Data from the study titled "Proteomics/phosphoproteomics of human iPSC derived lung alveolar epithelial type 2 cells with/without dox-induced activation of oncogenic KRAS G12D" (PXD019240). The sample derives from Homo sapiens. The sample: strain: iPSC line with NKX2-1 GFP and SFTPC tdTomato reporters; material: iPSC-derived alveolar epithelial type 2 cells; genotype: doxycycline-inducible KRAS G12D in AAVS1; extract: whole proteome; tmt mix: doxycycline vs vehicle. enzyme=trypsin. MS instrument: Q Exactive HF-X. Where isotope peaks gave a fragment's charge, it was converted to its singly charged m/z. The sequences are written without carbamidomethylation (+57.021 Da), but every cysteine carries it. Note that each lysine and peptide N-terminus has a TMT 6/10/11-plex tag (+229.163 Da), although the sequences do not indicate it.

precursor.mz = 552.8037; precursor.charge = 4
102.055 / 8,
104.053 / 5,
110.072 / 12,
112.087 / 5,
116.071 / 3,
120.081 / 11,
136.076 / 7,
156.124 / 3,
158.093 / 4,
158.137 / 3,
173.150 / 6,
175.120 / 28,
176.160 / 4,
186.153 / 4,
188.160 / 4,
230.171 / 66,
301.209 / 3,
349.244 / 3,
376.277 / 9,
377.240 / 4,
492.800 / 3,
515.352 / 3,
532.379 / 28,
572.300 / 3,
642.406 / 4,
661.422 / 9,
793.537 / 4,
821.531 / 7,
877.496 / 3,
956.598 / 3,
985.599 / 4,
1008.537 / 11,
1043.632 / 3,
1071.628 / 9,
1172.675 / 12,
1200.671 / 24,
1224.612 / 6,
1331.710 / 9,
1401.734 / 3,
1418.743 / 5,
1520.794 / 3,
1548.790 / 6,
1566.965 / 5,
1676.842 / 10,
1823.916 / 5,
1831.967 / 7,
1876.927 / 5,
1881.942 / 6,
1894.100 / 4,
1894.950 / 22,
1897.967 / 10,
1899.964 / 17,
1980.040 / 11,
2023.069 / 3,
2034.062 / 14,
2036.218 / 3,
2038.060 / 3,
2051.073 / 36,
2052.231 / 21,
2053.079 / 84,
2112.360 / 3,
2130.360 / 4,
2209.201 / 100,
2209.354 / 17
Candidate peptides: {"FSKYSEMSEEKR": "very strong, 99%"}
Calculated monoisotopic mass: 2207.1865 Da; Mass error: -0.4 ppm; Backbone bonds with an ion: 10 of 11; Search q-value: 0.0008; Species: Homo sapiens; Observed mass: 2207.186 Da; Residues whose order the peaks leave open: S2-K3
Ions assigned:
cleaved tag: 230.171
y1: 175.120
y2: 532.379
b6: 1200.671
a6: 1172.675
immonium F: 120.081
y6: 1008.537
b10: 1676.842
y3: 661.422
b5: 1071.628
b7: 1331.710
immonium E: 102.055
immonium Y: 136.076
y11: 1831.967
b3: 821.531
y8: 1224.612
b8: 1418.743
immonium R-17: 112.087
immonium M: 104.053
b1: 377.240
y1-17: 158.093
a3: 793.537
y5: 877.496
y2-17: 515.352
a1: 349.244
b4^2: 492.800
a5: 1043.632